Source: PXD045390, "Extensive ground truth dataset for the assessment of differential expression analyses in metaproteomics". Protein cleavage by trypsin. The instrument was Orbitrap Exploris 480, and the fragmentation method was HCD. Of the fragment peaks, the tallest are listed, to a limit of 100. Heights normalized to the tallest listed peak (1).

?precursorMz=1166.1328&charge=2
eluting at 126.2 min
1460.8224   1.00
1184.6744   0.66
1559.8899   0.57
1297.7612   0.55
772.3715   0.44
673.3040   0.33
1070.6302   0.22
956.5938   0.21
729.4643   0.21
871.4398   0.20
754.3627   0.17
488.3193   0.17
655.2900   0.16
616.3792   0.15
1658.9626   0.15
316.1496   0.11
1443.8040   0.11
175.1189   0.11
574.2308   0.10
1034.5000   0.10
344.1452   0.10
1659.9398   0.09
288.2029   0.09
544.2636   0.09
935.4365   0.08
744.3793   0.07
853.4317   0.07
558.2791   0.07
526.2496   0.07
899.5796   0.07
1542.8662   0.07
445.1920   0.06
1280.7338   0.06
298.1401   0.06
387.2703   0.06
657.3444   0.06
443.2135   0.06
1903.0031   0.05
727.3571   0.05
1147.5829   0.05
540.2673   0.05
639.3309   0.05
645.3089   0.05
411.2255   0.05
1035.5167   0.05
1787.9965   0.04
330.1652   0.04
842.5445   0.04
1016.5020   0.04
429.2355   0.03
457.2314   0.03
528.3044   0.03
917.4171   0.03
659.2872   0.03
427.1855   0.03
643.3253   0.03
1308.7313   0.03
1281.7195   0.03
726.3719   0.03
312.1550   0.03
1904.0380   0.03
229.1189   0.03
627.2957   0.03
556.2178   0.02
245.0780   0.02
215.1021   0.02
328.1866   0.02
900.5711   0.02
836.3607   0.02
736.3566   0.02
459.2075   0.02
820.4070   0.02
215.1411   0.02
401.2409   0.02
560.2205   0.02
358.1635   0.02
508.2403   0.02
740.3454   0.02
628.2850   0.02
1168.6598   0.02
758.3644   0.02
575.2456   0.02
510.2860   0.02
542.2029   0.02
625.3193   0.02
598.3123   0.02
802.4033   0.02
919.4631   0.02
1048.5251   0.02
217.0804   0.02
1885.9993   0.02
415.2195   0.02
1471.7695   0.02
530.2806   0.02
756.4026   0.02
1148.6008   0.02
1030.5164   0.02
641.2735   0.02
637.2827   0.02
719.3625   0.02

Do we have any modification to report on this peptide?
Modifications to report: none.

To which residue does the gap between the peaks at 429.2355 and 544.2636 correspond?
The interval measures 115.0281 and matches aspartate (D), residue mass 115.0269.

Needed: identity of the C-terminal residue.
Arginine, written R.

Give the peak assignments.
* 175.1189 = y1
* 215.1021 = b2
* 215.1411 = int TL
* 217.0804 = int DT
* 229.1189 = int LD
* 245.0780 = int DE
* 288.2029 = y2
* 298.1401 = b3-H2O
* 312.1550 = int DTL-H2O
* 316.1496 = b3
* 328.1866 = int EVV
* 330.1652 = int DTL
* 344.1452 = int DEV
* 358.1635 = int LDE
* 387.2703 = y3
* 401.2409 = a4
* 411.2255 = b4-H2O
* 429.2355 = b4
* 443.2135 = int DEVV
* 445.1920 = int DTLD
* 457.2314 = int LDEV
* 459.2075 = int TLDE
* 488.3193 = y4
* 526.2496 = b5-H2O
* 544.2636 = b5
* 616.3792 = y5
* 645.3089 = a6
* 655.2900 = b6-H2O
* 673.3040 = b6
* 729.4643 = y6
* 744.3793 = a7
* 754.3627 = b7-H2O
* 772.3715 = b7
* 842.5445 = y7
* 853.4317 = b8-H2O
* 871.4398 = b8
* 899.5796 = y8
* 956.5938 = y9
* 1016.5020 = b9-H2O
* 1034.5000 = b9
* 1070.6302 = y10
* 1147.5829 = b10
* 1184.6744 = y11
* 1280.7338 = y12-NH3
* 1297.7612 = y12
* 1443.8040 = y13-NH3
* 1460.8224 = y13
* 1542.8662 = y14-NH3
* 1559.8899 = y14
* 1658.9626 = y15
* 1787.9965 = y16
* 1885.9993 = y17-NH3
* 1903.0031 = y17

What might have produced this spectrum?
VDTLDEVVYLNNGGILQTVLR (firm, 99%)

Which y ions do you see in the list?
y1, y2, y3, y4, y5, y6, y7, y8, y9, y10, y11, y12, y13, y14, y15, y16 and y17.

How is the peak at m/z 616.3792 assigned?
It is y5 at m/z 616.3792: the last 5 residues (QTVLR), charge 1+.

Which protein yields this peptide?
Aconitate hydratase (acnA, Q1MAL8, Rhizobium johnstonii), residues 872 to 892; the same sequence is also encoded elsewhere (other genes: 4).